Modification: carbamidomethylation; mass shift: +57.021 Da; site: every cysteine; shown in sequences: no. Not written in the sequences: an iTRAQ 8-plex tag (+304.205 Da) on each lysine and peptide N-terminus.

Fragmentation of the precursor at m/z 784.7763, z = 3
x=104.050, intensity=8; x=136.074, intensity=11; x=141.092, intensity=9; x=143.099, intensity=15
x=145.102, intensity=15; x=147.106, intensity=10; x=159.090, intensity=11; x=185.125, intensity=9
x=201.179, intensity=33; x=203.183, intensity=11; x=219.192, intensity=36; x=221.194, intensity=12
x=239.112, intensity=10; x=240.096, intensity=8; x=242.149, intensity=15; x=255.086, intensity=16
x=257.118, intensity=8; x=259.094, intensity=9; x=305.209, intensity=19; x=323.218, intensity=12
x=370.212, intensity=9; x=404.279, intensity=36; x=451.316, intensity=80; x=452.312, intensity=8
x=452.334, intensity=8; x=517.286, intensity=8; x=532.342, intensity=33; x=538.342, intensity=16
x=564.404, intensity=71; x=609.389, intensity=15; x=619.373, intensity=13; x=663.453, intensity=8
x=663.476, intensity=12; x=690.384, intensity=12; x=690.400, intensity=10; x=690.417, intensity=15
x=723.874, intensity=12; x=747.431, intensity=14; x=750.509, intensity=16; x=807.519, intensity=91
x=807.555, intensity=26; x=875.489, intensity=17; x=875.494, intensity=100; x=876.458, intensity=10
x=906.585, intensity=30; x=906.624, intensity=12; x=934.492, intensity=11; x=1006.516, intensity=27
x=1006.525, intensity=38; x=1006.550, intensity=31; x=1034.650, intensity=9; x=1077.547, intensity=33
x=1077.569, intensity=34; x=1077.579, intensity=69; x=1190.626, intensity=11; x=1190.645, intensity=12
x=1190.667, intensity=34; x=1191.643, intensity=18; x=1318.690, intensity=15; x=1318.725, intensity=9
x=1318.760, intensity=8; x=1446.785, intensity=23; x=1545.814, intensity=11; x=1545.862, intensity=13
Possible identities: {"VQSAGQMALQQVGSVIK": "near certain"}
Molecular formula: C88[13C]14H178N28[15N]2O30S | Theoretical neutral mass: 2351.3456 Da | Error: -16.4 ppm | Share of listed intensity explained: 44% | Bonds covered: 16 of 16 | Measured neutral mass: 2351.307 Da
Annotated peaks: 807.519 is y5, 451.316 is y1, 564.404 is y2, 1006.525 is b7, 404.279 is b1, 1077.569 is b8, 532.342 is b2, 906.585 is y6, 1446.785 is b11, 875.489 is b6, 750.509 is y4, 690.417 is b4, 242.149 is LQ internal, 747.431 is b5, 619.373 is b3, 1190.645 is b9, 663.476 is y3, 1545.814 is b12, 370.212 is LQQ internal, 1318.725 is b10, 1034.650 is y7, 104.050 is imm M

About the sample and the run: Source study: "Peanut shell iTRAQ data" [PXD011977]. The sample material stems from Arachis hypogaea. Peptides were produced with trypsin as the protease. Note that the instrument was TripleTOF 5600.